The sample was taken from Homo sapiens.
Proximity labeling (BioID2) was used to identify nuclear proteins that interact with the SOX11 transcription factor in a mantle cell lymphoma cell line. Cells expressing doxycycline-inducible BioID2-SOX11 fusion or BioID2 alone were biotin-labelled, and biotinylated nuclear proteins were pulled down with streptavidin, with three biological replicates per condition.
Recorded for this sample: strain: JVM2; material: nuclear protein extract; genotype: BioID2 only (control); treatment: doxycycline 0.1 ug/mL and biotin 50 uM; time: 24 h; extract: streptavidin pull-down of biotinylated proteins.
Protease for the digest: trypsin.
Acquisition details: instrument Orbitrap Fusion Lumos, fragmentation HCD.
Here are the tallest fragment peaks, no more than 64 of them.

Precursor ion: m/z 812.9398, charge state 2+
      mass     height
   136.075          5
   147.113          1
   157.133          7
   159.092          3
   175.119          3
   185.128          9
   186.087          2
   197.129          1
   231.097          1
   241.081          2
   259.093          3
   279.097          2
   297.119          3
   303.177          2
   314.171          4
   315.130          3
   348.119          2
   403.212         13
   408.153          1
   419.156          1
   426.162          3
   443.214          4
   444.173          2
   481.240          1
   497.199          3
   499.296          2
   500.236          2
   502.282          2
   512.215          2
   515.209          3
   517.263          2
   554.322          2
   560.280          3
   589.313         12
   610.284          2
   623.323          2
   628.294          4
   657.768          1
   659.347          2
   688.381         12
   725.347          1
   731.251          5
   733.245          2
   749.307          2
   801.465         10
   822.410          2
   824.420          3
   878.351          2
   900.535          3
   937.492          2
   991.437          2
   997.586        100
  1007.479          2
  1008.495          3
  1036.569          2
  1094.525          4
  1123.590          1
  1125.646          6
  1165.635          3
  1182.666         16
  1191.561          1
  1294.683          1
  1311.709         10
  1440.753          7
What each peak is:
- y1 +R, 175.119
- y3 +PM, 403.212
- y4 +V, 502.282
- y5 +S, 589.313
- y6 +V, 688.381
- y7 +L, 801.465
- y8 +V, 900.535
- y9 +P, 997.586
- y9^2+, 499.296
- y10 +Q, 1125.646
- y11 +G, 1182.666
- y12 +E, 1311.709
- y13 +E, 1440.753
- b2 +AI, 185.128
- b3 +E, 314.171
- b4 +E, 443.214
- b5 +G, 500.236
- b6 +Q, 628.294
- b7 +P, 725.347
- b8 +V, 824.420
- b9 +L, 937.492
- b10 +V, 1036.569
- b11 +S, 1123.590
- y10-H2O^2+, 554.322
- y11-NH3, 1165.635
- y12-NH3, 1294.683
- b6-H2O, 610.284
- a2, 157.133
- internal GQ, 186.087
- internal PV, 197.129
- internal EE-CO, 231.097
- internal EE-H2O, 241.081
- internal EE, 259.093
- internal EGQ-H2O, 297.119
- internal EGQ, 315.130
- internal EEGQ, 444.173
Call: AIEEGQPVLVSVPMR [firm, 99%]
Chemical formula: C71H121N19O22S
Monoisotopic mass: 1623.8654 Da
Precursor mass error: -0.2 ppm
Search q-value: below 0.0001
Protein's organism: Homo sapiens
Neutral mass: 1623.865 Da
Order not fixed by the main ion series: A1-I2, P13-M14